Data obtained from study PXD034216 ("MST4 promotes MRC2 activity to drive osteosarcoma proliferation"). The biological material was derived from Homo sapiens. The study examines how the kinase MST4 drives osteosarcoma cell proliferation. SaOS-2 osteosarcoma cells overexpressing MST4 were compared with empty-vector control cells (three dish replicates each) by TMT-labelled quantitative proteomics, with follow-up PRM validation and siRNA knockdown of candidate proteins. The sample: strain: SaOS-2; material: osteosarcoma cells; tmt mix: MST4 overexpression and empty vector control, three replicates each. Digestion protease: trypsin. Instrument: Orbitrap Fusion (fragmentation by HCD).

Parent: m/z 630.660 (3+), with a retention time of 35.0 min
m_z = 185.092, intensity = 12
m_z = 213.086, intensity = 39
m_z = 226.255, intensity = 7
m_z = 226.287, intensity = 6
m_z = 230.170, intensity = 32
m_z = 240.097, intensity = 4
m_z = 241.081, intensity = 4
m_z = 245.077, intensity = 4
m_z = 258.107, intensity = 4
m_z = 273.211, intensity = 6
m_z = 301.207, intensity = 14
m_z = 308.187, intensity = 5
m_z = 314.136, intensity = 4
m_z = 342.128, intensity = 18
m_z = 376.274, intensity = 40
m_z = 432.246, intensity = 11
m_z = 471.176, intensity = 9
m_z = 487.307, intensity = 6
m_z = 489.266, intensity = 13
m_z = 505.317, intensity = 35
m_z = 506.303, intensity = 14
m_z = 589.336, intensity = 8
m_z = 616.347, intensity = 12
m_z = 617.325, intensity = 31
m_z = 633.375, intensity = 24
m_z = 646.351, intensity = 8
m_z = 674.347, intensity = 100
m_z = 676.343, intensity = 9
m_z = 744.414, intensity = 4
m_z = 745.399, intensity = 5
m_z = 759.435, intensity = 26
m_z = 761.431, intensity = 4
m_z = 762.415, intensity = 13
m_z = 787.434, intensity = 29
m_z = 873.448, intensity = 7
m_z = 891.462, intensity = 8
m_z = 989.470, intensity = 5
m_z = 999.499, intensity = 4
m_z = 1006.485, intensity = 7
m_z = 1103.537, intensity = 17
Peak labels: 376.274 y1, 505.317 y2, 633.375 y3, 762.415 y4, 891.462 y5, 1006.485 y6, 1103.537 y7, 301.207 b1, 432.246 b2, 489.266 b3, 617.325 b4, 674.347 b5, 787.434 b6, 487.307 y2-H2O, 616.347 y3-NH3, 308.187 y3-H2O 2+, 873.448 y5-H2O, 273.211 a1, 646.351 a5, 759.435 a6, 185.092 PD-CO internal, 213.086 PD internal, 240.097 EQ-H2O internal, 245.077 DE internal, 258.107 EQ internal, 342.128 PDE internal, 230.170 tag ion
Interpretation: (tmt)-AMGQGLPDEEQEK(tmt)
Assignment confidence: 0.99
Molecular formula: C74[13C]8H134N18[15N]2O28S
Protein match: Ribosomal biogenesis protein LAS1L (LAS1L, Q9Y4W2)
Measured neutral mass: 1888.958 Da